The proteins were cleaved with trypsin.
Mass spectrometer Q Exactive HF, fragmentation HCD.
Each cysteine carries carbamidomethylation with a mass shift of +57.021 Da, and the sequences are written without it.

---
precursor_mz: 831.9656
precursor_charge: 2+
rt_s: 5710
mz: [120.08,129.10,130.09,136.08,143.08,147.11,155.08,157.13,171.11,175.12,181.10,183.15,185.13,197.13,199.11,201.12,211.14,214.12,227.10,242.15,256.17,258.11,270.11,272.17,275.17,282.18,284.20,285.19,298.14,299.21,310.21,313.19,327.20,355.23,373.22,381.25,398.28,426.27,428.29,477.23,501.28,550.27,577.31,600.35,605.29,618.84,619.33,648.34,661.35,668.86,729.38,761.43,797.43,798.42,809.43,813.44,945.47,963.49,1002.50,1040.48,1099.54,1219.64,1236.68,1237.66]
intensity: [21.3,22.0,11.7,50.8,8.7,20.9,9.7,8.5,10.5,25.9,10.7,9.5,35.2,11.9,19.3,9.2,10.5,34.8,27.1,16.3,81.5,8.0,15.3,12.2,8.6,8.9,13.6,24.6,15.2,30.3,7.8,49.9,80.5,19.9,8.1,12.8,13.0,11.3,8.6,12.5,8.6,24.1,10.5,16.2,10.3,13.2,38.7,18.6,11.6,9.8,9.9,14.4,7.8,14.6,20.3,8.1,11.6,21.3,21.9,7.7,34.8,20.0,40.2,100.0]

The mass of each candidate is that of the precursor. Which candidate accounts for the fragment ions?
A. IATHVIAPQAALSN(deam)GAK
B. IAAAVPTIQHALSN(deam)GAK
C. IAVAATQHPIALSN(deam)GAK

B, which is IAAAVPTIQHALSN(deam)GAK. b and y ion matches: 5 for A, 12 for B and 10 for C.

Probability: 0.95
Peak identities:
  1237.66 y12+
  256.17 b3+
  327.20 b4+
  313.19 int(AAAV)
  619.33 y12++
  185.13 b2+
  214.12 int(AAA)
  299.21 a4+
  129.10 y1-H2O+
  147.11 y1+
  1219.64 y12-H2O+
  648.34 int(PTIQHA)
  242.15 int(AAV)
  798.42 y8+
  398.28 a5+
  477.23 y5+
  130.09 y1-NH3+
  661.35 y7+
  426.27 b5+
  577.31 int(PTIQH)
  668.86 y13++
  201.12 y2-NH3+
  275.17 y3+
  157.13 a2+